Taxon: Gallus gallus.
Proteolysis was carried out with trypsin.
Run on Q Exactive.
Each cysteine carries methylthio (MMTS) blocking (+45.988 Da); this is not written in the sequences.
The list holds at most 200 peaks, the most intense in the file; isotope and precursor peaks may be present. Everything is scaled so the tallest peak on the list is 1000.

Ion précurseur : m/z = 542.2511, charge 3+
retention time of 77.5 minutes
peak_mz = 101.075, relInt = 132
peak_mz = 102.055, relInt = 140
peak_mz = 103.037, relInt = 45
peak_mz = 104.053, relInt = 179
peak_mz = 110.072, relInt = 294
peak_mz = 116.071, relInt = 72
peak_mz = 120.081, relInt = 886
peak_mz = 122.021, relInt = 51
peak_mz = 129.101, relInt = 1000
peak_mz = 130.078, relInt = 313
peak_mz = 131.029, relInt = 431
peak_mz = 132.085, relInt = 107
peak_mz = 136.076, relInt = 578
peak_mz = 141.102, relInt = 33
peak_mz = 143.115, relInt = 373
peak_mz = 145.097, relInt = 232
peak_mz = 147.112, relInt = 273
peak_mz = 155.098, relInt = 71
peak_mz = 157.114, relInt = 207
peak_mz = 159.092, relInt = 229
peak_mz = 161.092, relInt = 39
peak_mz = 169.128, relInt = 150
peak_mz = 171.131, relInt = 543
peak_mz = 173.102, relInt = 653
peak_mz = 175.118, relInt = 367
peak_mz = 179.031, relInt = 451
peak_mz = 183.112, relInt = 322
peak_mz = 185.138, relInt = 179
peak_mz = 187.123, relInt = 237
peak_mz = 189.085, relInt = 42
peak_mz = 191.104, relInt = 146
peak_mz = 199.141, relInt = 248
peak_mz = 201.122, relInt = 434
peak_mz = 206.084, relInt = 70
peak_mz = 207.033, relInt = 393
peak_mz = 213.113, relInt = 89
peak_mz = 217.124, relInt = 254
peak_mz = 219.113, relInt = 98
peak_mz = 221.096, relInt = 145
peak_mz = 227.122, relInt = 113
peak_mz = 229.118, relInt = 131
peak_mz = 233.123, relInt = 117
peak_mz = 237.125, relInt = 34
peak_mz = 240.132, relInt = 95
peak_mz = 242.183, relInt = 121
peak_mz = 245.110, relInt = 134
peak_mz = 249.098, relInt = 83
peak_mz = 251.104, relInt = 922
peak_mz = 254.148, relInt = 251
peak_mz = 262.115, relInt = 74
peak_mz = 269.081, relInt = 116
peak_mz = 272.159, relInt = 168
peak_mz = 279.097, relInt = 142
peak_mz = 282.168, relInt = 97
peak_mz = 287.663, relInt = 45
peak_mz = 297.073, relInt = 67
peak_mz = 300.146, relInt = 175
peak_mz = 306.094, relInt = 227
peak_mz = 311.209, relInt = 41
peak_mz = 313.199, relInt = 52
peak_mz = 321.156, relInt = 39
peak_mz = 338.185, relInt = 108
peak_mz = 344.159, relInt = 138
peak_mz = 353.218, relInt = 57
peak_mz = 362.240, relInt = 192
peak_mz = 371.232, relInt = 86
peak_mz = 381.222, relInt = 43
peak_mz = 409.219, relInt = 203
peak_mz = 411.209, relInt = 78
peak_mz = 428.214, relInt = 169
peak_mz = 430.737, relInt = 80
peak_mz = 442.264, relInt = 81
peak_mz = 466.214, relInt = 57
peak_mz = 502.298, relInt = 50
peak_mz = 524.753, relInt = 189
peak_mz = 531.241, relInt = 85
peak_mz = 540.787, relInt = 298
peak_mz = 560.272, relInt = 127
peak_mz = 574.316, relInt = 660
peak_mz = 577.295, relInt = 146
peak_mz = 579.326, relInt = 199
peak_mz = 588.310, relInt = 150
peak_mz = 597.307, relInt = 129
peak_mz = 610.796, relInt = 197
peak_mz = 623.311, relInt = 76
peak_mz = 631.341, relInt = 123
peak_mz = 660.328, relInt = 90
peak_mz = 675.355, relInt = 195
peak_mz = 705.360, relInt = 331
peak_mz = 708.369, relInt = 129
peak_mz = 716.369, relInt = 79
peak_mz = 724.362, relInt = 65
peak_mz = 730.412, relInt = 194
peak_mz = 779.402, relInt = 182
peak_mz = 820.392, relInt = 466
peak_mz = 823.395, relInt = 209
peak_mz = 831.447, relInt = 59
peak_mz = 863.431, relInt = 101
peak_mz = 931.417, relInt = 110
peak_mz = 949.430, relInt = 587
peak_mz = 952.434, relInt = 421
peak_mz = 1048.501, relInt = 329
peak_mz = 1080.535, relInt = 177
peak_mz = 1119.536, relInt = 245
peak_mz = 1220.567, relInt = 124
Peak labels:
  147.11 y1
  362.24 y3
  574.32 y5
  287.66 y5^2
  705.36 y6
  820.39 y7
  949.43 y8
  1048.50 y9
  524.75 y9^2
  1119.54 y10
  560.27 y10^2
  610.80 y11^2
  660.33 y12^2
  306.09 b3
  129.10 y1-H2O
  931.42 y8-H2O
  466.21 y8-H2O^2
  179.03 a2
  254.15 int. VTA-H2O
  272.16 int. VTA
  371.23 int. VVTA
  428.21 int. PDSK
  102.06 imm(E)
  104.05 imm(M)
Possible sequences:
1) GCVVTAVEDMPDSKK (confidence 99%)
Modifications: only the fixed ones
Precursor error: +0.5 ppm
Bonds covered: 10 of 14
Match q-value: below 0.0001
Measured neutral mass: 1623.731 Da